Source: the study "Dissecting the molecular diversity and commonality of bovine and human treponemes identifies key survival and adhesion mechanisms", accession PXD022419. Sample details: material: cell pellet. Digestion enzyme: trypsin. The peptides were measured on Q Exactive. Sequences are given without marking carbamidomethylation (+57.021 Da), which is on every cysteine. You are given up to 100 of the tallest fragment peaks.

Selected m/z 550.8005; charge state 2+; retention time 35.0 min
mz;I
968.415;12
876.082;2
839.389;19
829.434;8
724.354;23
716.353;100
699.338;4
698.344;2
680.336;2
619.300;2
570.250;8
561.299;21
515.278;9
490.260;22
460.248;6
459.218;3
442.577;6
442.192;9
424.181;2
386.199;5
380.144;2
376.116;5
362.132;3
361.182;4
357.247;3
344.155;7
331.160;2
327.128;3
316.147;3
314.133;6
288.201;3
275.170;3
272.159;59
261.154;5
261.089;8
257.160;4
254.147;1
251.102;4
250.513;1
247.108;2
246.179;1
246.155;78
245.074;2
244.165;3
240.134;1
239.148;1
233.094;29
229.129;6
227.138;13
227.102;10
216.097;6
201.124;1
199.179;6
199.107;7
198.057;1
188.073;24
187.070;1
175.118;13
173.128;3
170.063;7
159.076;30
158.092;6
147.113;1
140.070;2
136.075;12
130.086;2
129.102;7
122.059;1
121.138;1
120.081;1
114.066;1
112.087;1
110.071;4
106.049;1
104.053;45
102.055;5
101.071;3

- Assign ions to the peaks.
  [(147.113, "y(1) +K"), (275.170, "y(2) +Q"), (490.260, "y(4) +SQ"), (619.300, "y(5) +E"), (716.353, "y(6) +P"), (829.434, "y(7) +I"), (159.076, "b(2) +TG"), (272.159, "b(3) +L"), (129.102, "y(1)-18"), (130.086, "y(1)-17"), (257.160, "y(2)-18"), (386.199, "y(3)-17"), (698.344, "y(6)-18"), (254.147, "b(3)-18"), (244.165, "a(3)"), (314.133, "internal-PES"), (344.155, "internal-SQQ"), (442.192, "internal-PESQ"), (570.250, "internal-PESQQ"), (101.071, "imm(Q)"), (102.055, "imm(E)")]

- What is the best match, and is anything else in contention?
  TGLIPESQQK
Probability correct: 0.99
Probably mixed in: MEDYTVDAR/2 at m/z 550.24, with y(1) 175.118, y(2) 246.155, b(2) 261.089, y(3) 361.182, b(3) 376.116, y(4) 460.248, y(5) 561.299, y(6) 724.354, y(7) 839.389